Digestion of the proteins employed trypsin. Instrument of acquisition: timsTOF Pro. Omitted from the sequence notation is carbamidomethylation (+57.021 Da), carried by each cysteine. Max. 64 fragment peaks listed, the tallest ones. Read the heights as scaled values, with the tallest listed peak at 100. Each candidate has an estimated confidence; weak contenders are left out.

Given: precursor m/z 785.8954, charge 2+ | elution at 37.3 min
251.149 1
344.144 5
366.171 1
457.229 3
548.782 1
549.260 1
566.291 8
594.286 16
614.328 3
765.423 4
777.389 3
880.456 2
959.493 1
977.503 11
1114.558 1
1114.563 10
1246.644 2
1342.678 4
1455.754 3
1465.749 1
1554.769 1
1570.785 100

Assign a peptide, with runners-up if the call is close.
1. DLDLHPDAFTAVTR | 99%

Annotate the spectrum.
mz,ion
344.14,b3
457.23,b4
548.78,y10-H2O++
566.29,a5
594.29,b5
614.33,y11++
765.42,y7
777.39,p-NH3++
880.46,y8
959.49,y9-H2O
977.50,y9
1114.56,y10
1342.68,y12
1455.75,y13
1570.79,p

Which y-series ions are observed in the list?
y7, y8, y9, y10, y11, y12 and y13.

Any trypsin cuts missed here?
None present.